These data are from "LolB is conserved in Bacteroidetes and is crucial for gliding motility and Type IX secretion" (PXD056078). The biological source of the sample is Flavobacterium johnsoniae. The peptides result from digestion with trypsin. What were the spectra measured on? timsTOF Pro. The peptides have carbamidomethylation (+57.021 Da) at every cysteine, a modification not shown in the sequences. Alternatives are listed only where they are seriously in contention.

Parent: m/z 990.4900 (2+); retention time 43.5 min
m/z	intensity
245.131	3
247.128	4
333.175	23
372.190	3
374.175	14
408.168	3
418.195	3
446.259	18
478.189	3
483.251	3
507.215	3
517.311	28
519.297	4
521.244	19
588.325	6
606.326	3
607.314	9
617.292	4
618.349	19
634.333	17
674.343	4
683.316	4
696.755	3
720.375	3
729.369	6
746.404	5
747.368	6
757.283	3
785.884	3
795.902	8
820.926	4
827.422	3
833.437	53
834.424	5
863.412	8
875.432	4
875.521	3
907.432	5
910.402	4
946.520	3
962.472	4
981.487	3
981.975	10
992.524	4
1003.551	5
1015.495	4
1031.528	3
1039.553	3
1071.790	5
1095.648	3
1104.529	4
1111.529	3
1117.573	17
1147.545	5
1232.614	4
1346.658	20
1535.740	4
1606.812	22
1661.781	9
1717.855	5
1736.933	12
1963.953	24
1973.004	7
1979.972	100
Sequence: MIEFLNDNGISQTAIADK (99%)
Mods: none
Molecular formula: C85H138N22O30S
Bond coverage: 13 of 17
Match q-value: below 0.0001
Neutral mass: 1978.965 Da
Residues whose order the peaks leave open: M1-I2, T13-A14, A16-K18
What each peak is: 245.131 is b(2); 333.175 is y(3); 372.190 is internal-NGIS; 374.175 is b(3); 446.259 is y(4); 521.244 is b(4); 618.349 is y(6); 634.333 is b(5); 729.369 is y(7)-NH3; 746.404 is y(7); 833.437 is y(8); 946.520 is y(9); 981.487 is precursor-H2O^2; 981.975 is precursor-NH3^2; 1003.551 is y(10); 1117.573 is y(11); 1147.545 is b(10); 1232.614 is y(12); 1346.658 is y(13); 1606.812 is y(15); 1717.855 is y(16)-H2O; 1979.972 is precursor